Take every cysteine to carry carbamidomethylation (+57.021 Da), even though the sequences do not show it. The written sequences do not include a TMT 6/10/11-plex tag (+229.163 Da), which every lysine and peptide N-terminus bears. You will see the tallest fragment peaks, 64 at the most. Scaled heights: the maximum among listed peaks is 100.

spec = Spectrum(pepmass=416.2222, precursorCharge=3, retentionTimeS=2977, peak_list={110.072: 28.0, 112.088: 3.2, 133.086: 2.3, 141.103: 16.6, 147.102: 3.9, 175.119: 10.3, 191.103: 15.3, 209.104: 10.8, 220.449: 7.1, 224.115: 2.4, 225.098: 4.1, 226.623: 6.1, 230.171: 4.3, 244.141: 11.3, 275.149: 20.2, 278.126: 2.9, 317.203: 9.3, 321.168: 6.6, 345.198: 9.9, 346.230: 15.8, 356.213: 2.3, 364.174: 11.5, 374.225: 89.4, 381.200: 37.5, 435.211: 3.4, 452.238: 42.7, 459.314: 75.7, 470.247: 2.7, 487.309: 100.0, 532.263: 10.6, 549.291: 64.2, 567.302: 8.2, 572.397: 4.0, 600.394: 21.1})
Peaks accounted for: y1+ +R at 175.119, b1+ +S at 317.203, b2+ +G at 374.225, b3+ +L at 487.309, b4+ +L at 600.394, y2-H3PO4+ at 244.141, y3-H3PO4+ at 381.200, y3-H3PO4++ at 191.103, y4-H3PO4+ at 452.238, y4-H3PO4++ at 226.623, y5-H3PO4+ at 549.291, y5-H3PO4++ at 275.149, b2-H2O+ at 356.213, a2+ at 346.230, a3+ at 459.314, a4+ at 572.397, internal-AH at 209.104, H immonium at 110.072, R-NH3 immonium at 112.088, cleaved tag at 230.171
Match: SGLLPAHS(ph)R [very strong]
Modified residues: phosphorylation on S8 | Formula: C48[13C]4H89N15[15N]O17P | Calculated mass: 1245.6434 Da | Precursor error: +1.1 ppm | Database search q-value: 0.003 | Source protein: Testis-expressed protein 2 (Tex2, Q6ZPJ0) | Protein's organism: Mus musculus

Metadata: Sample species: Mus musculus. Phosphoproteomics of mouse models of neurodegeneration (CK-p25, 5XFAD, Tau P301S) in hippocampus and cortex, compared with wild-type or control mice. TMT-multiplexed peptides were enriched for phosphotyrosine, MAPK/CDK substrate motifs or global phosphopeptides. Sample conditions: method: TMT labelled, phosphopeptide enrichment, LC-MS/MS. The digestion used trypsin. Frag. method: HCD.